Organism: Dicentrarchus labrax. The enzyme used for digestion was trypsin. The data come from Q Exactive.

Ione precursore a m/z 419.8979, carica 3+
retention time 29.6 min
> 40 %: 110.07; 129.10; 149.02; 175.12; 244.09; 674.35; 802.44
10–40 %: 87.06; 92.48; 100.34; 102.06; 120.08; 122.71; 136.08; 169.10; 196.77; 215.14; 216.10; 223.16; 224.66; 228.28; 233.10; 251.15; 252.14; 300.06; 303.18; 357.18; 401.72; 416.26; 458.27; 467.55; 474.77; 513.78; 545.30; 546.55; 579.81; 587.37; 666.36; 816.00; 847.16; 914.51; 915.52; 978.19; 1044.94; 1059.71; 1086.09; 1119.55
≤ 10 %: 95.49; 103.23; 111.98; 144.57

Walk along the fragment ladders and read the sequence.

Since the precursor at m/z 419.8979 has charge 3+, its neutral mass is 1256.672 Da.

y fragments, read from the C-terminus, starting with one water and one proton (19.018):
y1 175.12: +156.10 = R
y2 303.18: +128.06 = Q
y3 416.26: +113.08 = L/I
y4 545.30: +129.04 = E
y5 674.35: +129.05 = E
y6 802.44: +128.09 = K
y7 915.52: +113.08 = L/I
Delta mass, final y ion to intact peptide (MH+): 342.16 = an open gap

Together the steps give <gap 342.16>LKEELQR, with each open stretch written as its mass. Leu and Ile weigh the same, so both are written L.

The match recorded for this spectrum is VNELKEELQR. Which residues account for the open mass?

- VNE: calculated 342.154, observed 342.16
Peptide mass: 1256.672 Da (calculated).

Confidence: almost certain
Peak assignments:
ion	m/z
imm(N)	87.06
imm(E)	102.06
y1	175.12
y2	303.18
int. NEL	357.18
y6++	401.72
y3	416.26
y7++	458.27
y8-H2O++	513.78
y4	545.30
y9++	579.81
y5	674.35
y6	802.44
y7	915.52